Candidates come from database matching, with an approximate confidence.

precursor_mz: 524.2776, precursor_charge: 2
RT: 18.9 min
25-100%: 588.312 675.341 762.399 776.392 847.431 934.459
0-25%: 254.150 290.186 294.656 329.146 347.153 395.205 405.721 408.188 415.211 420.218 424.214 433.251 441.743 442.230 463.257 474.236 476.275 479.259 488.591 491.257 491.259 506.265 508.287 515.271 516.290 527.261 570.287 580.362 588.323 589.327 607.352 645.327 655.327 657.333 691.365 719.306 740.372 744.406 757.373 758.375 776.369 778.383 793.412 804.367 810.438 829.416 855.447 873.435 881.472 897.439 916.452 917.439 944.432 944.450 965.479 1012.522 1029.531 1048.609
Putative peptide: ISATSPASGTR
Estimated confidence: confident, 99%
Molecular formula: C42H74N14O17
Monoisotopic mass: 1046.5356 Da
Mass error: +4.8 ppm
Share of listed intensity explained: 63%
Bonds covered: 8 of 10
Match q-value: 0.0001
Precursor neutral mass: 1046.541 Da
Residues whose order the peaks leave open: S8-T10
Labelled peaks: 254.150 b3-H2O | 294.656 y6^2 | 415.211 y9-H2O^2 | 420.218 y4 | 424.214 y9^2 | 442.230 b5-H2O | 474.236 y5-NH3 | 491.257 y5 | 515.271 p-H2O^2 | 588.312 y6 | 657.333 y7-H2O | 675.341 y7 | 758.375 y8-H2O | 776.392 y8 | 829.416 y9-H2O | 847.431 y9 | 873.435 b10 | 916.452 y10-H2O | 917.439 y10-NH3 | 934.459 y10

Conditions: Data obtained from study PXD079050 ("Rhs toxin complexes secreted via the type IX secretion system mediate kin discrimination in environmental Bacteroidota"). The sample under study is from Chryseobacterium nematophagum. The sample: material: culture supernatant (secreted proteins); genotype: wild type; time: overnight culture; extract: TCA precipitation. Peptides were produced with trypsin as the protease. MS/MS acquired on timsTOF HT.